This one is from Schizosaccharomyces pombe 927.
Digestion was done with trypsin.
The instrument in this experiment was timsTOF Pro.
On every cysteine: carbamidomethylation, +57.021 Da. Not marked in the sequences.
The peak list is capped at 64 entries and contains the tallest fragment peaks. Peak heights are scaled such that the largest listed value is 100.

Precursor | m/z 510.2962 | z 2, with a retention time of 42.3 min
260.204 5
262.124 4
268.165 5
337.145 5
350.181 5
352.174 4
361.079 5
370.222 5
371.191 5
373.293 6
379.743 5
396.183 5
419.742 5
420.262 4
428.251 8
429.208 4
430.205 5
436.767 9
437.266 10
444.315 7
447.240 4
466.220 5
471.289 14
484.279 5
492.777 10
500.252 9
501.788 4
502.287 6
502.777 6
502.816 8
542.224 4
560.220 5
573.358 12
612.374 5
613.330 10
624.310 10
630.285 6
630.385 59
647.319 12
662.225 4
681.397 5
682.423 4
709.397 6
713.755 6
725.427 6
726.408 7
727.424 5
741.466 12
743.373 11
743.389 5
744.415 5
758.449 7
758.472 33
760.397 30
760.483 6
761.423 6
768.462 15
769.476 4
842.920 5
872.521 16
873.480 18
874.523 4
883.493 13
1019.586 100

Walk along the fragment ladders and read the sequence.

Precursor neutral mass is 1018.578 Da (m/z 510.2962, charge state 2+).

y ladder, starting at 19.018 for water plus a proton, read from the C-terminus:
y(n) 444.315: +425.297 = a gap that this step does not resolve
y(n) 573.358: +129.043 = E
y(n) 630.385: +57.027 = G
y(n) 758.472: +128.087 = K
y(n) 872.521: +114.049 = N
From the final y ion to the whole peptide (MH+): 147.06 = F

b series, N-terminal residue first, counted from a proton (1.007):
b2 262.124: +261.117 = a gap that fits F + N (order open)
b4 447.240: +185.116 = a gap that fits G + K (order open)
b6 647.319: +200.079 = a gap that fits A + E (order open)
b7 760.397: +113.078 = L/I
b8 873.480: +113.083 = L/I
Step from the final b ion to the whole peptide (MH+ - H2O): 128.09 = K

Between the cleavages of b 647.319 and y 444.315, by the precursor mass: 71.04 = A

The matched sequence, FNKGEALIK, has a theoretical mass of 1018.581 Da. The steps do not tell L from I, so the letters chosen there are not shown by the ladders.

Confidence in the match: 0.99
Marked peaks: 262.124 b(2) | 371.191 int. GEAL | 379.743 y(7)++ | 428.251 y(8)-NH3++ | 429.208 int. NKGE | 430.205 b(4)-NH3 | 436.767 y(8)++ | 437.266 y(8)++ M+1 | 444.315 y(4) | 447.240 b(4) | 501.788 p-NH3++ | 502.287 p-NH3++ M+1 | 573.358 y(5) | 612.374 y(6)-H2O | 630.285 b(6)-NH3 | 630.385 y(6) | 647.319 b(6) | 743.373 b(7)-NH3 | 758.472 y(7) | 760.397 b(7) | 872.521 y(8) | 873.480 b(8) | 1019.586 p